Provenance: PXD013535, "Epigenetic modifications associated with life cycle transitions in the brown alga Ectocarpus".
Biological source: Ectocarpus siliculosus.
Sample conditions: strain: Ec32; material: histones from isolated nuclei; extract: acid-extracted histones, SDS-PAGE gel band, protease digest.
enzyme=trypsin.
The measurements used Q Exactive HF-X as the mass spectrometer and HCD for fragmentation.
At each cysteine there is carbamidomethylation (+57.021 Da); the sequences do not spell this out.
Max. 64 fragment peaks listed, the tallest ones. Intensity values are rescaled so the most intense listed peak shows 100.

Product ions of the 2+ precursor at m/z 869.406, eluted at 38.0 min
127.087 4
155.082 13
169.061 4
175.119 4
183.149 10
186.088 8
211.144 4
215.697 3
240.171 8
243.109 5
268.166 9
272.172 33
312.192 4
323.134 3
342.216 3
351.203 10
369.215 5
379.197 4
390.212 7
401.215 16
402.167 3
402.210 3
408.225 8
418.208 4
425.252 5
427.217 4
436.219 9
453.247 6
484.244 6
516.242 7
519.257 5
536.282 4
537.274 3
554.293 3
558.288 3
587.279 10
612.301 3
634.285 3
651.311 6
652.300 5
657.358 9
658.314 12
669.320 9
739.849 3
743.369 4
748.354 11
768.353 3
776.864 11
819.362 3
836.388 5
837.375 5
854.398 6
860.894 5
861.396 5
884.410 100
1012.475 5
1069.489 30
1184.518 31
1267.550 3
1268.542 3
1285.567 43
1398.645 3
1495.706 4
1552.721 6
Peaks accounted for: 127.09 int. GP-CO, 155.08 int. GP, 169.06 b(2)-NH3, 175.12 y(1), 183.15 int. PI-CO, 186.09 b(2), 211.14 int. PI, 243.11 b(3), 268.17 int. GPI, 272.17 y(2), 312.19 int. PIT, 323.13 b(4)-NH3, 369.22 int. GPIT, 401.22 y(3), 425.25 a(5), 427.22 int. PITD, 436.22 b(5)-NH3, 453.25 b(5), 484.24 int. PITDG, 516.24 y(4), 536.28 b(6)-H2O, 554.29 b(6), 587.28 y(5), 612.30 int. PITDGQ, 634.29 y(12)-H2O 2+, 651.31 b(7)-H2O, 658.31 y(6), 669.32 b(7), 739.85 y(14)-NH3 2+, 748.35 y(14) 2+, 768.35 y(15)-NH3 2+, 776.86 y(15) 2+, 836.39 b(9)-H2O, 837.38 b(9)-NH3, 854.40 b(9), 860.89 precursor-NH3 2+, 861.40 precursor-NH3 2+ isotope, 884.41 y(8), 1012.48 y(9), 1069.49 y(10), 1184.52 y(11), 1267.55 y(12)-H2O, 1268.54 y(12)-NH3, 1285.57 y(12), 1398.65 y(13), 1495.71 y(14), 1552.72 y(15)
Assignment: GQGPITDGQPEAADEPR
Probability: 99%
Modifications: none
Theoretical neutral mass: 1736.7966 Da
Share of listed intensity explained: 85%
Backbone bonds with an ion: 14 of 16
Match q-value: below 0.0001
Order not fixed by the main ion series: G1-Q2, P10-E11